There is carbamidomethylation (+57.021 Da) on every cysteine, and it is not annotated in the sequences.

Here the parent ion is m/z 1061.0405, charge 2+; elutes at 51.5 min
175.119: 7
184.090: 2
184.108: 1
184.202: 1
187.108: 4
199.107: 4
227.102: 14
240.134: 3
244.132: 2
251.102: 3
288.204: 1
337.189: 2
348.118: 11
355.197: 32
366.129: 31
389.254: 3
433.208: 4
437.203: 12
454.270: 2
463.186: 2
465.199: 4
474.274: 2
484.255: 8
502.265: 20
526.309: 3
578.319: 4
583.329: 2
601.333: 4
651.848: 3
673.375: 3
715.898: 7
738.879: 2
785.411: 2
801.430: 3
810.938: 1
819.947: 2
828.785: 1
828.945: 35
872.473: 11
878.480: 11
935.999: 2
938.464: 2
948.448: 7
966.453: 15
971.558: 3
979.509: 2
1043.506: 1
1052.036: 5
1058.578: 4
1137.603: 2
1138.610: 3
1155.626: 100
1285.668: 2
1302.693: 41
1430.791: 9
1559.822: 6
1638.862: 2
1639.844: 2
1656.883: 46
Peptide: YSDVPEKFPSVAQFHTLR (confidence 0.99)
PTMs: none
Chemical formula: C98H145N25O28
Monoisotopic mass: 2120.0691 Da
Error: -1.2 ppm
Bond coverage: 16 of 17
Measured neutral mass: 2120.066 Da
Order not shown by the fragments: S10-V11
Fragment assignments: 175.119: y1 | 187.108: int SV | 199.107: int PE-CO | 227.102: int PE | 251.102: b2 | 288.204: y2 | 337.189: int PEK-H2O | 348.118: b3-H2O | 355.197: int PEK | 366.129: b3 | 389.254: y3 | 437.203: a4 | 465.199: b4 | 502.265: int PEKF | 526.309: y4 | 578.319: y10++ | 651.848: y11++ | 673.375: y5 | 715.898: y12++ | 801.430: y6 | 819.947: y14-H2O++ | 828.945: y14++ | 872.473: y7 | 878.480: y15++ | 935.999: y16++ | 938.464: a8 | 948.448: b8-H2O | 966.453: b8 | 979.509: y17++ | 1052.036: prec-H2O++ | 1058.578: y9 | 1137.603: y10-H2O | 1138.610: y10-NH3 | 1155.626: y10 | 1285.668: y11-NH3 | 1302.693: y11 | 1430.791: y12 | 1559.822: y13 | 1638.862: y14-H2O | 1639.844: y14-NH3 | 1656.883: y14

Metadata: Sample origin: Moorella thermoacetica ATCC 39073. Sample details: strain: ATCC 39073; material: spores; treatment: sporulation at 55 °C; medium: meat liver agar; extract: total spore protein extract. The protease here was trypsin. Note that the data were acquired on Exactive Plus with HCD fragmentation.